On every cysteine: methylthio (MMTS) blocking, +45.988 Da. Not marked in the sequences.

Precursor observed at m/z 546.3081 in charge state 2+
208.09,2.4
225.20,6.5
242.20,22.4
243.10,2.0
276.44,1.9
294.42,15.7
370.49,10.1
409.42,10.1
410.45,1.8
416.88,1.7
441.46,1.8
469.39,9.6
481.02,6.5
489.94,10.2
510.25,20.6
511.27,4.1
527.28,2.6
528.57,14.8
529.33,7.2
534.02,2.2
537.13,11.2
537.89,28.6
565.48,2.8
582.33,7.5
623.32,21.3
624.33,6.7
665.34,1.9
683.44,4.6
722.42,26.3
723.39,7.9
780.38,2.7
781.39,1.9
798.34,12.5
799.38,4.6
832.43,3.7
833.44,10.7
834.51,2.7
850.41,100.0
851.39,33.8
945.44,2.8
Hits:
1) LQQVLTDFK, confident
Modifications: none | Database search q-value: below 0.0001 | Source protein: Probable prefoldin subunit 6 (BEMITA_LOCUS6665, A0A9P0F3R8) | Location: 9-17 | Organism: Bemisia tabaci | Precursor neutral mass: 1090.602 Da | Order taken from the database: none
Peak labels:
850.41: y7+
851.39: y7+ isotope
722.42: y6+
242.20: b2+
623.32: y5+
510.25: y4+
294.42: y2+
798.34: b7+
537.13: p-H2O++
833.44: y7-NH3+
489.94: y8++
370.49: b3+
409.42: y3+
469.39: b4+
723.39: y6+ isotope
582.33: b5+
624.33: y5+ isotope
225.20: b2-NH3+
683.44: b6+
799.38: b7+ isotope
511.27: y4+ isotope
832.43: y7-H2O+
565.48: b5-NH3+
945.44: b8+
834.51: y7-NH3+ isotope
780.38: b7-H2O+
665.34: b6-H2O+
410.45: y3+ isotope

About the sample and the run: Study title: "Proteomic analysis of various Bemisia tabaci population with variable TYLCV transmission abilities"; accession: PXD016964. Sample origin: Bemisia tabaci. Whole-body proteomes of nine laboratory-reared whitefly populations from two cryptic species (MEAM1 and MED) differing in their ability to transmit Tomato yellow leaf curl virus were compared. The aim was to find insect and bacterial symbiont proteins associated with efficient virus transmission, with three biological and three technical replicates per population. The sample: material: whole adult insects; medium: cotton seedlings. Digestion protease: trypsin. The mass spectrometer was LTQ Orbitrap Velos. Expect fragment mass errors of up to 0.5 m/z.